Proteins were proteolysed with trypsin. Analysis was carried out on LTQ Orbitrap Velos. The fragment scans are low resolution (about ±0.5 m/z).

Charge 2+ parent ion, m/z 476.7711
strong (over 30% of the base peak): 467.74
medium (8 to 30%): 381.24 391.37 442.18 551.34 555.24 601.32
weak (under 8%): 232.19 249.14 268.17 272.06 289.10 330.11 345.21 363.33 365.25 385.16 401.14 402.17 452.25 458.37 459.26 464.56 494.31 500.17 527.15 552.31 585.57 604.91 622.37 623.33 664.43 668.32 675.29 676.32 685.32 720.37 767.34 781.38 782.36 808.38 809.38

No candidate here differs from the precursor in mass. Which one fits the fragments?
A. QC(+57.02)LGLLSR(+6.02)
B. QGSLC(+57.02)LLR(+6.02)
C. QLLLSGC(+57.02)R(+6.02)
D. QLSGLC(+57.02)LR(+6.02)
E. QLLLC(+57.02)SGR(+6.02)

The answer is A. Number of matched b and y ions: 9 for A, 1 for B, 1 for C, 0 for D and 0 for E.

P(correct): 0.99
Annotation: {"y2": 268.17, "b2-NH3": 272.06, "b2": 289.10, "y3": 381.24, "b3-NH3": 385.16, "b3": 402.17, "b4-NH3": 442.18, "b4": 459.26, "prec-H2O^2": 467.74, "y4": 494.31, "y5": 551.34, "y5+i": 552.31, "b5-NH3": 555.24, "y6": 664.43, "b6-NH3": 668.32, "b6": 685.32}